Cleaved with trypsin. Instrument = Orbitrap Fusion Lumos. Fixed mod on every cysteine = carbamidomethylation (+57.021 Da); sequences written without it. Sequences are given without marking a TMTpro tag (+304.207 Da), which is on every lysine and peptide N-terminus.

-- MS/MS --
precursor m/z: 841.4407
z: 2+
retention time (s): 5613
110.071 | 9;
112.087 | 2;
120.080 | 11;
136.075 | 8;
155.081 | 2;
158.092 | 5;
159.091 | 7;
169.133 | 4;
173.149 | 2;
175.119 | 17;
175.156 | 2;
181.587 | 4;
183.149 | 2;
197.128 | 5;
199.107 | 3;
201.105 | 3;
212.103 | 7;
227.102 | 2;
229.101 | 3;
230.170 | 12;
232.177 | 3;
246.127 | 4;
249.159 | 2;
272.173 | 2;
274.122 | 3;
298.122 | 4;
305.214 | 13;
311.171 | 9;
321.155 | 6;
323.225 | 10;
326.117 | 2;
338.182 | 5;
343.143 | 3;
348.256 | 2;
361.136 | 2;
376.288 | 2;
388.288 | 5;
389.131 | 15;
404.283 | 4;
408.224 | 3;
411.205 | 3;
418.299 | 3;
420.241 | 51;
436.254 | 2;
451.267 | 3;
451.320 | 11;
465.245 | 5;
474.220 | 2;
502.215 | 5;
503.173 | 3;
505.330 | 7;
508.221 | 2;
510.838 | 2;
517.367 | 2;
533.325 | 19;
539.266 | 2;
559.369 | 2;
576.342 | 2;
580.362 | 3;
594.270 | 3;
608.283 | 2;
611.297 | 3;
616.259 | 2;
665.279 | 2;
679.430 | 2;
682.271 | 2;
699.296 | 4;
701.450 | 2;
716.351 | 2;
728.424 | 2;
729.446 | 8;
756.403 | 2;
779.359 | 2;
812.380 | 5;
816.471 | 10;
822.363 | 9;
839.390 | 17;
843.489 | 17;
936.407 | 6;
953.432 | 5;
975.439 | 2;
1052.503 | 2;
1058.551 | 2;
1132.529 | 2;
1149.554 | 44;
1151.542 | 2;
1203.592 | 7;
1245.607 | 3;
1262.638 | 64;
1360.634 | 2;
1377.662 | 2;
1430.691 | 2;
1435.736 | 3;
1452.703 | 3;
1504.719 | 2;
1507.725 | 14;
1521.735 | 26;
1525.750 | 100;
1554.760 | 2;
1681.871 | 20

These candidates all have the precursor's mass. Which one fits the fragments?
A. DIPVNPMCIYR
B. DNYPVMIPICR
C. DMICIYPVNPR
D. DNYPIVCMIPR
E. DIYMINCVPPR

Select A (DIPVNPMCIYR).

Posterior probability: 99%
Annotation: 175.119 y1 | 338.182 y2 | 451.267 y3 | 611.297 y4 | 839.390 y6 | 953.432 y7 | 1052.503 y8 | 1149.554 y9 | 1262.638 y10 | 420.241 b1 | 533.325 b2 | 729.446 b4 | 843.489 b5 | 158.092 y1-NH3 | 321.155 y2-NH3 | 594.270 y4-NH3 | 822.363 y6-NH3 | 936.407 y7-NH3 | 1132.529 y9-NH3 | 1245.607 y10-NH3 | 505.330 a2 | 701.450 a4 | 1681.871 p | 169.133 PV-CO internal | 197.128 PV internal | 201.105 PM-CO internal | 212.103 NP internal | 229.101 PM internal | 246.127 CI-CO internal | 274.122 CI internal | 311.171 PVN internal | 343.143 NPM internal | 389.131 PMC internal | 408.224 PVNP internal | 502.215 PMCI internal | 503.173 NPMC internal | 539.266 PVNPM internal | 665.279 PMCIY internal | 699.296 PVNPMC internal | 112.087 imm R-NH3 | 136.075 imm Y | 305.214 whole tag